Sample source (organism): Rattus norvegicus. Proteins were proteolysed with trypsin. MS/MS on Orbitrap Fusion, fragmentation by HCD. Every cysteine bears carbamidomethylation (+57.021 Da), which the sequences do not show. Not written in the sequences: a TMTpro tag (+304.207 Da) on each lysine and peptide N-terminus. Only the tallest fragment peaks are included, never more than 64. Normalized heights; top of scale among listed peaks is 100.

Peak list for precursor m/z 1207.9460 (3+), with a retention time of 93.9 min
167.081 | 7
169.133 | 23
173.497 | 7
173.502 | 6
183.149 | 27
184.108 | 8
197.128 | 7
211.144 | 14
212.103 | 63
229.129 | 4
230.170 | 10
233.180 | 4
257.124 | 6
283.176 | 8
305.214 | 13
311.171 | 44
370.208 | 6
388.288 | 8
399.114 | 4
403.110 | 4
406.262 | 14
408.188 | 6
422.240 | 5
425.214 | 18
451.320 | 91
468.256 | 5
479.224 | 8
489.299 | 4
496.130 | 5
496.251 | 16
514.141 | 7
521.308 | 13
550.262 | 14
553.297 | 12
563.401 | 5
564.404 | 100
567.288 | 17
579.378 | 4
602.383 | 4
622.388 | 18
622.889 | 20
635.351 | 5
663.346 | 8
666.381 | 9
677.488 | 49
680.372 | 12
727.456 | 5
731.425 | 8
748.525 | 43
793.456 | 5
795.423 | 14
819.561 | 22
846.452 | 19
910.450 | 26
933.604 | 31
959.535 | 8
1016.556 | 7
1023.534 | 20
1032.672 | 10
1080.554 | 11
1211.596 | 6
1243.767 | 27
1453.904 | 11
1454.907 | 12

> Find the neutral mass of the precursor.
The expression (m/z − 1.00728) × 3 evaluates to 3620.816 Da.

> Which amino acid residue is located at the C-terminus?
K = lysine.

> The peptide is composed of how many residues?
It contains 28 residues.

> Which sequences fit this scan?
1) TM[Oxidation]LEDLGMDDEGDDDPVPLPNVNAAILK, 99%

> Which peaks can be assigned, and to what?
169.133 (internal PV-CO) | 183.149 (internal PL-CO) | 184.108 (internal PN-CO) | 197.128 (internal PV) | 211.144 (internal PL) | 212.103 (internal PN) | 257.124 (internal NAA) | 305.214 (cleaved tag) | 311.171 (internal PNV) | 370.208 (internal NAAI) | 403.110 (internal GDDD) | 406.262 (b1) | 422.240 (internal PLPN) | 425.214 (internal PNVN) | 451.320 (y1) | 489.299 (b2-CH4SO) | 496.251 (internal PNVNA) | 521.308 (internal PLPNV) | 553.297 (b2) | 564.404 (y2) | 567.288 (internal PNVNAA) | 602.383 (b3-CH4SO) | 622.388 (y9++) | 622.889 (y9++ 13C) | 635.351 (internal PLPNVN) | 666.381 (b3) | 677.488 (y3) | 727.456 (y11++) | 731.425 (b4-CH4SO) | 748.525 (y4) | 795.423 (b4) | 819.561 (y5) | 846.452 (b5-CH4SO) | 910.450 (b5) | 933.604 (y6) | 959.535 (b6-CH4SO) | 1016.556 (b7-CH4SO) | 1023.534 (b6) | 1032.672 (y7) | 1080.554 (b7) | 1211.596 (b8) | 1243.767 (y9) | 1453.904 (y11) | 1454.907 (y11 13C)

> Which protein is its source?
S-phase kinase-associated protein 1 (Skp1, Q6PEC4), residues 29 to 56 (other genes whose proteins hold it: 1).